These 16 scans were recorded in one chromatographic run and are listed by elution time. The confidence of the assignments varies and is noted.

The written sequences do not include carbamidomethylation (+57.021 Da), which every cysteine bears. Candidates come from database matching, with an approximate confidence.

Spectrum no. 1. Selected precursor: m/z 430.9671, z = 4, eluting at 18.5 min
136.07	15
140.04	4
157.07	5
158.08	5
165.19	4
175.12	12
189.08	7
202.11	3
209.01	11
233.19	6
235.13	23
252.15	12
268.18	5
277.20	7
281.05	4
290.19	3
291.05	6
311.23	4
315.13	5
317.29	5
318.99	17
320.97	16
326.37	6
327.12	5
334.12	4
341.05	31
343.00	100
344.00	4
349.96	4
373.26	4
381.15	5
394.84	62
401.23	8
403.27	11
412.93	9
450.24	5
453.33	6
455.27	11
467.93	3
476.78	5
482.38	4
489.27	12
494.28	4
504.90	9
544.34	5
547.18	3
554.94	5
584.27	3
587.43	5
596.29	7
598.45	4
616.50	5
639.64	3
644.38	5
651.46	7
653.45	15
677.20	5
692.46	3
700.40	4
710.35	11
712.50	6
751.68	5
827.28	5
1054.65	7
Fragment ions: no assignments
Likeliest peptide: no confident match

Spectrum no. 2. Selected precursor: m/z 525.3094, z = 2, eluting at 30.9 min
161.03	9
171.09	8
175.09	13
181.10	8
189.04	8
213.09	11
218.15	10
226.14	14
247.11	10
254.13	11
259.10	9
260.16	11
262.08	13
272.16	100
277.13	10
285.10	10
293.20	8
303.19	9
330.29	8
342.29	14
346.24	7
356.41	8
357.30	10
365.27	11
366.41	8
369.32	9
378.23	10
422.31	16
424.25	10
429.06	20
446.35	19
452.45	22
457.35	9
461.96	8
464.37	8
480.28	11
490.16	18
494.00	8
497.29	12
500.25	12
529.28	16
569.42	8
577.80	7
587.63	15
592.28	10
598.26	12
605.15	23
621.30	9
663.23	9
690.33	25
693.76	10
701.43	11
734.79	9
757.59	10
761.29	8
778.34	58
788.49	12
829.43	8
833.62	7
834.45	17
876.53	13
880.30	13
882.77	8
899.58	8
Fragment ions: no assignments
Likeliest peptide: not identified

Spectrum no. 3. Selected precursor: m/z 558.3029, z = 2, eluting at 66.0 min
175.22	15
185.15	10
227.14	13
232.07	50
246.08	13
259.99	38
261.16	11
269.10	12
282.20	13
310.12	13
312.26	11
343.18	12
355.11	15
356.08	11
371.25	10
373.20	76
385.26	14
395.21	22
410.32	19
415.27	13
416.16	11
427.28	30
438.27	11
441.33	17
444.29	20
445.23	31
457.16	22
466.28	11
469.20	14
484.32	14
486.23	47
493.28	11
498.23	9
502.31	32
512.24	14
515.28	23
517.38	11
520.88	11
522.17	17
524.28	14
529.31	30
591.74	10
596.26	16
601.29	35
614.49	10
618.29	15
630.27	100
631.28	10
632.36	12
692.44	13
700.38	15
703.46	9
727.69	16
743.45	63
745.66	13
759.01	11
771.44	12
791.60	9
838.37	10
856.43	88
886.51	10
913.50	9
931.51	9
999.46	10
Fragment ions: 445.23 = y5, 502.31 = y6 +G, 630.27 = y8 +AG, 743.45 = y9 +L, 856.43 = y10 +L, 259.99 = b2 +CV, 373.20 = b3 +L, 486.23 = b4 +L, 355.11 = b3-H2O, 596.26 = b6-H2O, 232.07 = a2, 529.31 = a5, 631.28 = y8 isotope
Likeliest peptide: CVLLAGGPGSGK
Confidence: 0.85
Lower-ranked matches: something else 0.15
Formula: C47H82N14O15S | Bond coverage: 5 of 11

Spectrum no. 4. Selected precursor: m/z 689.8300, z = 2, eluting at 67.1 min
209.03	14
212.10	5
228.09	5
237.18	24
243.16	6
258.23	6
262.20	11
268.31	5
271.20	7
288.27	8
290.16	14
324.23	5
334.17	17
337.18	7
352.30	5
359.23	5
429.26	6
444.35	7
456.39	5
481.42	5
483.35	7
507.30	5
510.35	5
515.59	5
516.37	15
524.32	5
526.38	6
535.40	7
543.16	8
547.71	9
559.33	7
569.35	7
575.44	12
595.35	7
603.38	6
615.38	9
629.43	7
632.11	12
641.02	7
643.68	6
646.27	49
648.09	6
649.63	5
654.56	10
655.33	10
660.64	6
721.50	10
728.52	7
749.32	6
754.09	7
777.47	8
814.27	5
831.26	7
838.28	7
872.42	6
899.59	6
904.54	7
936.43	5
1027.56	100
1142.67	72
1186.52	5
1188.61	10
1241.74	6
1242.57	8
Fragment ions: 262.20 = y2 +SR, 1027.56 = y9, 1142.67 = y10 +D, 1241.74 = y11 +V, 237.18 = b2 +HV, 352.30 = b3 +D, 334.17 = b3-H2O, 1186.52 = b11-H2O, 209.03 = a2, 324.23 = a3
Likeliest peptide: HVDPSMYVSTSR
Confidence: 0.55
Lower-ranked matches: something else 0.45

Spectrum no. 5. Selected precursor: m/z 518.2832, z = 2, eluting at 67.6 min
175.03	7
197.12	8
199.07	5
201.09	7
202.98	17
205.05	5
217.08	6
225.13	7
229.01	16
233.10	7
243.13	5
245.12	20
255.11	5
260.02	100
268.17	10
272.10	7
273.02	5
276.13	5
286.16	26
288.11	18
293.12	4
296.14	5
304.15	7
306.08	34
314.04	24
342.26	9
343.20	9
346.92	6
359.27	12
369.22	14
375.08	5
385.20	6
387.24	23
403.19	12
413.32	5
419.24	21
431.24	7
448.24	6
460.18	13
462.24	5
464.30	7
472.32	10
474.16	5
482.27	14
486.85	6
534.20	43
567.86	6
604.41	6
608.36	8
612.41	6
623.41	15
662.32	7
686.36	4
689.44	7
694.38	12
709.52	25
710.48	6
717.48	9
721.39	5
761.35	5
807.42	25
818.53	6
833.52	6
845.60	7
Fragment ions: 272.10 = y2 +PR, 359.27 = y3 +S, 460.18 = y4 +T, 623.41 = y5 +Y, 694.38 = y6 +A, 807.42 = y7 +L, 229.01 = b2 +VE, 342.26 = b3 +L, 413.32 = b4 +A, 201.09 = a2
Likeliest peptide: VELAYTSPR
Confidence: 0.95
Lower-ranked matches: n/a
Formula: C46H74N12O15 | Bond coverage: 6 of 8

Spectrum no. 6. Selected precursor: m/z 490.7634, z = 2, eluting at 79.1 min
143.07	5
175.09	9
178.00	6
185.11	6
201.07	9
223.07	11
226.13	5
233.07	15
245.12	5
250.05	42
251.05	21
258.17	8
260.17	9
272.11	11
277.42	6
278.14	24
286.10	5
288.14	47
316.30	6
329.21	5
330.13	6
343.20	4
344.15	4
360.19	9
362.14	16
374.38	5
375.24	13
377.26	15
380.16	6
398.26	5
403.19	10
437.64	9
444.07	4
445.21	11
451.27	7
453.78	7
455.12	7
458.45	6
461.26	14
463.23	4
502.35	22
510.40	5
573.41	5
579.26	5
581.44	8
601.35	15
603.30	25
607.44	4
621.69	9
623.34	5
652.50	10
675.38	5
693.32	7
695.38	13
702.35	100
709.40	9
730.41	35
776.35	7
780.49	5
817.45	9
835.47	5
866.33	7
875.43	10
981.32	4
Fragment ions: 175.09 = y1 +R, 288.14 = y2 +L, 403.19 = y3 +D, 502.35 = y4 +V, 601.35 = y5 +V, 730.41 = y6 +E, 817.45 = y7 +S, 251.05 = b2 +YS, 380.16 = b3 +E, 693.32 = b6 +VVD, 233.07 = b2-H2O, 362.14 = b3-H2O, 461.26 = b4-H2O, 675.38 = b6-H2O, 223.07 = a2, 451.27 = a4
Likeliest peptide: YSEVVDLR
Confidence: 0.90
Lower-ranked matches: n/a
Formula: C43H69N11O15 | Bond coverage: 7 of 7

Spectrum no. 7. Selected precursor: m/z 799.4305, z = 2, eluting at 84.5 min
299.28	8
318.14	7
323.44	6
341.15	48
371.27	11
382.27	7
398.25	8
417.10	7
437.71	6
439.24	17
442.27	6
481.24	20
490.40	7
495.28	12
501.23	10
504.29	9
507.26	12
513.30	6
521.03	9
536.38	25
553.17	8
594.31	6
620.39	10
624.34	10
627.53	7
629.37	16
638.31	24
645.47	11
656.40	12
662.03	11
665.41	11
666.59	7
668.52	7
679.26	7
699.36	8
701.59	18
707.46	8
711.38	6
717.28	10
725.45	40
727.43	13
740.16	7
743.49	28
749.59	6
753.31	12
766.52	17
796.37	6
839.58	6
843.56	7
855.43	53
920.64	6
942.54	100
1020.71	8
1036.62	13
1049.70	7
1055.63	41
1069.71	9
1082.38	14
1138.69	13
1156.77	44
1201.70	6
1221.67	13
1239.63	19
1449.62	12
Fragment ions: 341.15 = y3 +PPK, 513.30 = y5 +TA, 855.43 = y9, 942.54 = y10 +S, 1055.63 = y11 +L, 1156.77 = y12 +T, 707.46 = y15++ +GEA, 371.27 = b4, 442.27 = b5 +A, 656.40 = b7 +TL, 743.49 = b8 +S, 495.28 = y5-H2O, 766.52 = y8-H2O, 1138.69 = y12-H2O, 638.31 = b7-H2O, 725.45 = b8-H2O, 796.37 = b9-H2O, 1239.63 = b14-H2O
Likeliest peptide: ALGEATLSAPSSTAPPK
Confidence: 0.99
Lower-ranked matches: n/a
Formula: C69H116N18O25 | Bond coverage: 8 of 16 | Species: Leishmania donovani

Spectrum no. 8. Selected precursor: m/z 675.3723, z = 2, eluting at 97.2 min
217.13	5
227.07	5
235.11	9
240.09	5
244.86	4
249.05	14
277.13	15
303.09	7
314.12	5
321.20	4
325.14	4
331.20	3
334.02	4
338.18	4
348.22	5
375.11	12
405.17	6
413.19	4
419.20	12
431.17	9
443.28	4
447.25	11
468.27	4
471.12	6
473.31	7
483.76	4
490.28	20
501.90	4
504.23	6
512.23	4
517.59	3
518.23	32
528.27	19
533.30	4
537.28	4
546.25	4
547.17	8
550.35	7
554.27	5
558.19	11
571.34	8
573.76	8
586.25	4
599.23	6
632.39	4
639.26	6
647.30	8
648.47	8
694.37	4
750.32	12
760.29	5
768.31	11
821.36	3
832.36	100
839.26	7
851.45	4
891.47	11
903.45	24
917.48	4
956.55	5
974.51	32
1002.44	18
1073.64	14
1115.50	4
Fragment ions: 547.17 = y5, 832.36 = y8 +PST, 903.45 = y9 +A, 974.51 = y10 +A, 1073.64 = y11 +V, 537.28 = y11++, 277.13 = b2 +LY, 447.25 = b4 +VA, 518.23 = b5 +A, 956.55 = y10-H2O, 528.27 = y11-H2O++, 249.05 = a2, 348.22 = a3, 419.20 = a4, 490.28 = a5
Likeliest peptide: LYVAAPSTTLDAK
Confidence: 0.90
Lower-ranked matches: n/a
Formula: C61H100N14O20 | Bond coverage: 5 of 12

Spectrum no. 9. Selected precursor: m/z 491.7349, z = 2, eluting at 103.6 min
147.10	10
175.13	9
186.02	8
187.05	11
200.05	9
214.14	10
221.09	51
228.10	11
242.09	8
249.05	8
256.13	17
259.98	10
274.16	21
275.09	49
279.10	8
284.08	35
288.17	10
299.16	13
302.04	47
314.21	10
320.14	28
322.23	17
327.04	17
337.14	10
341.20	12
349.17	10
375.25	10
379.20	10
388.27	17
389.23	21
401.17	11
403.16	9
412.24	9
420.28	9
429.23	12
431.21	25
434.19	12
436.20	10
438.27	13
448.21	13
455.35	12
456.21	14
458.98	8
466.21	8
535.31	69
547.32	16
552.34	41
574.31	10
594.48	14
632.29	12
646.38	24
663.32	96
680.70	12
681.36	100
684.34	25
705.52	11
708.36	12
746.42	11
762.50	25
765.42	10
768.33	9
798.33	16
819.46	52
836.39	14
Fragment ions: 147.10 = y1 +K, 389.23 = y3 +LE, 552.34 = y4 +Y, 681.36 = y5 +E, 341.20 = y5++, 302.04 = b2 +DW, 431.21 = b3 +E, 836.39 = b6 +YLE, 535.31 = y4-NH3, 284.08 = b2-H2O, 274.16 = a2, 403.16 = a3
Likeliest peptide: DWEYLEK
Confidence: 0.75
Lower-ranked matches: something else 0.25

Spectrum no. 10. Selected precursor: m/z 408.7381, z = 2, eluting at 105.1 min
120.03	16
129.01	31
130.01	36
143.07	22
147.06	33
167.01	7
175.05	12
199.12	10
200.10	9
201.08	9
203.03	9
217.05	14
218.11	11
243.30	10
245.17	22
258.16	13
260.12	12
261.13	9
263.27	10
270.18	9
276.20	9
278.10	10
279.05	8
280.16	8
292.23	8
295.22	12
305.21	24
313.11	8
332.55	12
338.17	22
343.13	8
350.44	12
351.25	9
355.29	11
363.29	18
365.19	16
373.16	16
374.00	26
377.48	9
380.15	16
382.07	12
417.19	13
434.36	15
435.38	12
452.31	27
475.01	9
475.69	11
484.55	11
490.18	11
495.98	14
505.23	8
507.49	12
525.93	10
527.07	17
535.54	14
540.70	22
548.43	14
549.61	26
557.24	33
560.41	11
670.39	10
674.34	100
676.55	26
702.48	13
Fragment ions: 147.06 = y1 +K, 260.12 = y2 +L, 674.34 = y5 +DWL, 143.07 = b2 +AA, 258.16 = b3 +D, 557.24 = b5 +WL, 670.39 = b6 +L, 129.01 = y1-H2O, 130.01 = y1-NH3, 373.16 = y3 or y6++
Likeliest peptide: AADWLLK
Confidence: 0.75
Lower-ranked matches: something else 0.25

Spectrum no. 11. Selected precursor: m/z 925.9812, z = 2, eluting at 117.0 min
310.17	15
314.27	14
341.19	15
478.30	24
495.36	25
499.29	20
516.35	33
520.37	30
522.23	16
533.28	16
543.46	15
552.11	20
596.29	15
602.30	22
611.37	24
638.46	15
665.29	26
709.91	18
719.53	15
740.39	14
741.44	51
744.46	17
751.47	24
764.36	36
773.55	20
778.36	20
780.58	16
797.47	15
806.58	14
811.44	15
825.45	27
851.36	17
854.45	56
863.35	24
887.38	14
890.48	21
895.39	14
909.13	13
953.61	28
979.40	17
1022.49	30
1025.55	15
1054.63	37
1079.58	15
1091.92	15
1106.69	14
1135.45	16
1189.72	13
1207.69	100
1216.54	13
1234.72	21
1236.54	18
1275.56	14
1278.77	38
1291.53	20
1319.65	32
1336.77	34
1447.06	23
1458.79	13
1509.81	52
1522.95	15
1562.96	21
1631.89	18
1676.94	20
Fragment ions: no assignments
Likeliest peptide: no peptide assigned

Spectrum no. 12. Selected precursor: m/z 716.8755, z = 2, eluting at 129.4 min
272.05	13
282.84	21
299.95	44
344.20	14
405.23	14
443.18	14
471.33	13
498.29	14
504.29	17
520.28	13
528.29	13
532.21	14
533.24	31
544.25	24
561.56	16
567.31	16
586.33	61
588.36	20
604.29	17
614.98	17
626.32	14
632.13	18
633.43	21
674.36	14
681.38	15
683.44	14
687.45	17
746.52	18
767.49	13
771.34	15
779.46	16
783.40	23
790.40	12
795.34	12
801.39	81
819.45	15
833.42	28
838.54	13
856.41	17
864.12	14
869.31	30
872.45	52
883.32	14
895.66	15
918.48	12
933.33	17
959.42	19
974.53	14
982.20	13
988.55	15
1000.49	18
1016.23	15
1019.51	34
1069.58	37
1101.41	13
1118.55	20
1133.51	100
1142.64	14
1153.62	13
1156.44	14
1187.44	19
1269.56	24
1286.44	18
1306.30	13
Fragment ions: 586.33 = y5, 687.45 = y6 +T, 801.39 = y7 +N, 872.45 = y8 +A, 1019.51 = y9 +F, 1133.51 = y10 +N, 567.31 = y10++, 299.95 = b2 +WL, 632.13 = b5 +NFA, 746.52 = b6 +N, 1187.44 = b10, 1286.44 = b11 +V, 471.33 = y4-H2O, 783.40 = y7-H2O, 544.25 = b4-NH3, 1269.56 = b11-NH3, 272.05 = a2, 533.24 = a4, 604.29 = a5, 344.20 = y3-NH3 or y6++
Likeliest peptide: WLNFANTPQDVK
Confidence: 0.90
Lower-ranked matches: n/a
Formula: C66H97N17O19 | Bond coverage: 8 of 11

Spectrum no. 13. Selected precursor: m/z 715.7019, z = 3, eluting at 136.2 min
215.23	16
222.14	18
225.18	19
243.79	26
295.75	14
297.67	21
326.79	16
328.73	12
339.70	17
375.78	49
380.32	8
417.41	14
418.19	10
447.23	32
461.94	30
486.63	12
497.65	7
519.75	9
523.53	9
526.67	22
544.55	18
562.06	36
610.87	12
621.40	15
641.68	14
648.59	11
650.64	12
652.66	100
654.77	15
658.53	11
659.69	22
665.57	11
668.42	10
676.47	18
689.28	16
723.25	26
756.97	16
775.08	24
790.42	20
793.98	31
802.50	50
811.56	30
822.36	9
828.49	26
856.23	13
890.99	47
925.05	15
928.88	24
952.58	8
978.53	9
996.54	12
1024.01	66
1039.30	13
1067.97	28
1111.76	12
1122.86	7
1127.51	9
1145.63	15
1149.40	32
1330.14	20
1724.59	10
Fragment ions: no assignments
Likeliest peptide: unidentified

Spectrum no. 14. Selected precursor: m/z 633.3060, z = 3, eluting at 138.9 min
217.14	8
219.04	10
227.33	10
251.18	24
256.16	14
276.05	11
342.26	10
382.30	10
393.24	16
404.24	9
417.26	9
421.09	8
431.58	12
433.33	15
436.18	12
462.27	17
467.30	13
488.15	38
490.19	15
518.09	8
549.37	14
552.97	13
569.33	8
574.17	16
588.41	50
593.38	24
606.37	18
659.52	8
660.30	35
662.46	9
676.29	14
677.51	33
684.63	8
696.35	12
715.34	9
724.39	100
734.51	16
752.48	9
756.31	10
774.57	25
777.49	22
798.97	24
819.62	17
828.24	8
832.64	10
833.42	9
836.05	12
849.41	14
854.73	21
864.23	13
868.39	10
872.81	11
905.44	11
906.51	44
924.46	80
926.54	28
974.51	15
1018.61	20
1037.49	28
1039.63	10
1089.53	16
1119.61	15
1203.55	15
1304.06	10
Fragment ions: 276.05 = y2 +EK, 462.27 = y3 +W, 593.38 = y4 +M, 724.39 = y5 +M, 974.51 = y7 +LH, 488.15 = y7++, 1089.53 = y8 +D, 798.97 = y13++, 696.35 = b7, 924.46 = b9 +ID, 1037.49 = b10 +L, 906.51 = b9-H2O
Likeliest peptide: TAEGSHIIDLHMMWEK
Confidence: 0.95
Lower-ranked matches: n/a
Formula: C83H128N22O25S2 | Bond coverage: 9 of 15

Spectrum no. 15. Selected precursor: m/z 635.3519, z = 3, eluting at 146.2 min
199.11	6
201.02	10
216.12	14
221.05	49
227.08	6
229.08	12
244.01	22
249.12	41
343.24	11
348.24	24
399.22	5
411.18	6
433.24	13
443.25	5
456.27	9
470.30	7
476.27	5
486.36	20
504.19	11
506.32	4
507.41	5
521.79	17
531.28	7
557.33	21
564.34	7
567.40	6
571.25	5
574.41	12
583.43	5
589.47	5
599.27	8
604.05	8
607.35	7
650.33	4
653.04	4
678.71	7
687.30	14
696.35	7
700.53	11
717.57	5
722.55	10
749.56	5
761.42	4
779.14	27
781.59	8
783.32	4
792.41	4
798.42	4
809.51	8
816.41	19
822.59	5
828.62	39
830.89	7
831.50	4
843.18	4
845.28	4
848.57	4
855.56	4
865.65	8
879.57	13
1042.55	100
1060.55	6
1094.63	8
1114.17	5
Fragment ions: 456.27 = y4, 700.53 = y6 +PF, 1042.55 = y9 +VDK, 521.79 = y9++, 687.30 = y12++ +DNT, 722.55 = y13++ +A, 779.14 = y14++ +I, 249.12 = b2 +TF, 348.24 = b3 +V, 761.42 = b7, 865.65 = b16++, 443.25 = b4-H2O, 221.05 = a2, 433.24 = a4, 828.62 = y7 or y15++
Likeliest peptide: TFVIADNTVDKPFPALR
Confidence: 0.95
Lower-ranked matches: n/a
Formula: C88H138N22O25 | Bond coverage: 9 of 16

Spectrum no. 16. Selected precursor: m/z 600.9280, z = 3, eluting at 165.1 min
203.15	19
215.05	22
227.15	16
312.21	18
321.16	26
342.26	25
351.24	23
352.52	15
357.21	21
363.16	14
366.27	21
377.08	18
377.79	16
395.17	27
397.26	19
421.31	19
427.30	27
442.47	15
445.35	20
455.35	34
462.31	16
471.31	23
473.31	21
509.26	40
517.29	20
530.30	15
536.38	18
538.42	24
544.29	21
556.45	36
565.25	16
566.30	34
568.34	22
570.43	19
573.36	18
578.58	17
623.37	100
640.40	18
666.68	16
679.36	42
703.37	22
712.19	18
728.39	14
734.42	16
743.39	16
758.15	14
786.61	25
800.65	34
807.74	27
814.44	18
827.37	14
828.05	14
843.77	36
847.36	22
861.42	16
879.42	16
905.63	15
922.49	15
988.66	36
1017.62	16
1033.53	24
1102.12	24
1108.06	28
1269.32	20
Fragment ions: no assignments
Likeliest peptide: no confident match

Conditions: The sample was prepared from Leishmania donovani. Mid-log promastigotes lysed in SDS/urea buffer; S-Trap trypsin digestion or short-run SDS-PAGE in-gel digestion with trypsin or chymotrypsin; C18 desalting; nanoLC (180 min gradient, C18) on LTQ-Orbitrap Velos Pro, top-20 DDA with dynamic exclusion. Sample conditions: strain: HU3; material: promastigote cells; time: mid-logarithmic growth phase; medium: RPMI with 10% fetal bovine serum and hemin. The digesting enzyme was trypsin. Mass spectrometer used: LTQ Orbitrap Velos. The fragment scans are low resolution (about ±0.5 m/z).